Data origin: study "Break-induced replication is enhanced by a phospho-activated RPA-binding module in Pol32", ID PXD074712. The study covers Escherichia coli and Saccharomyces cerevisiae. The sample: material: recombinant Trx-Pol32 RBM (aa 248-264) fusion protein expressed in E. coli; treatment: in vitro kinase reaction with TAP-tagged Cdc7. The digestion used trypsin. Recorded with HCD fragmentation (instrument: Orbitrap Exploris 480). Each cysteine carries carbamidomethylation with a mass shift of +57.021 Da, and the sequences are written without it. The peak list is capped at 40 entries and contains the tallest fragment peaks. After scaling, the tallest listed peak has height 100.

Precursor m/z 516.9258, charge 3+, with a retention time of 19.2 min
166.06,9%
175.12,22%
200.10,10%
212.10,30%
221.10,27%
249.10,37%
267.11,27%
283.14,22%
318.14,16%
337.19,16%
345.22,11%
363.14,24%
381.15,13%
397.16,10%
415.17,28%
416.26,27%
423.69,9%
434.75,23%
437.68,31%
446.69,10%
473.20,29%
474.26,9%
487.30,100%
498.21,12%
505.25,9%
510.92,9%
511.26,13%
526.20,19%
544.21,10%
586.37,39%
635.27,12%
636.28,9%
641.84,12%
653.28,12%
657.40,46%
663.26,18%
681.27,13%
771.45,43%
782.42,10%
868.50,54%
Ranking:
* EHNYHPNAVAAGLR | 99%
Elemental formula: C67H101N23O20
Share of listed intensity explained: 83%
Organism: Escherichia coli
Precursor neutral mass: 1547.756 Da
Residues the ladder does not order: E1-H2, G12-L13
Ions assigned: [(175.12, "y1"), (345.22, "y3"), (416.26, "y4"), (487.30, "y5"), (586.37, "y6"), (657.40, "y7"), (771.45, "y8"), (868.50, "y9"), (434.75, "y9++"), (641.84, "y12++"), (267.11, "b2"), (381.15, "b3"), (544.21, "b4"), (681.27, "b5"), (446.69, "b7++"), (249.10, "b2-H2O"), (363.14, "b3-H2O"), (526.20, "b4-H2O"), (663.26, "b5-H2O"), (437.68, "b7-H2O++"), (473.20, "b8-H2O++"), (653.28, "a5"), (510.92, "p-H2O+++"), (511.26, "p-NH3+++"), (200.10, "int(AAG)"), (212.10, "int(PN)"), (283.14, "int(PNA)"), (415.17, "int(HNY)")]